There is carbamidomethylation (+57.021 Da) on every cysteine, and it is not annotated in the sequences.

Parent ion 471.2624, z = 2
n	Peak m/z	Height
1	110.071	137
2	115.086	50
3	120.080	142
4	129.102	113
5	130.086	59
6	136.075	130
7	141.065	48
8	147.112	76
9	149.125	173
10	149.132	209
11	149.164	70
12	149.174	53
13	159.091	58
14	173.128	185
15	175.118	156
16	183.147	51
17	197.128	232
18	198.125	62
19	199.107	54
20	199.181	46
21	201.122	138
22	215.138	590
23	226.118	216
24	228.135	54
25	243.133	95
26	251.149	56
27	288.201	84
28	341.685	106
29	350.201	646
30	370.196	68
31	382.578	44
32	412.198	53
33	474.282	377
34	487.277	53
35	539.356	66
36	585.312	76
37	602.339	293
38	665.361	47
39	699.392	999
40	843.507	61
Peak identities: 175.12 y1 +R, 288.20 y2 +L, 474.28 y3 +W, 602.34 y4 +Q, 699.39 y5 +P, 350.20 y5^2, 243.13 b2 +EL, 585.31 y4-NH3, 341.69 y5-NH3^2, 215.14 a2, 198.13 internal PQ-CO, 226.12 internal PQ, 412.20 internal PQW, 159.09 Imm-W
Peptide: ELPQWLR 0.99
Modifications: none | Precursor mass error: -3.0 ppm | Matched intensity: 61% | Bond coverage: 5 of 6 | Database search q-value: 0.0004 | Protein match: Protein KIBRA (WWC1, Q8IX03) | Protein positions: 1029-1035 | Species: Homo sapiens | Measured neutral mass: 940.510 Da | Residues whose order the peaks leave open: E1-L2

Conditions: The sample was sourced from Homo sapiens. Conditions of this sample: material: retinal pigment epithelium, organelle-enriched fraction; clinical group: early AMD (Minnesota Grading System stage 2). Proteolysis: trypsin. Instrument = Orbitrap Fusion Lumos.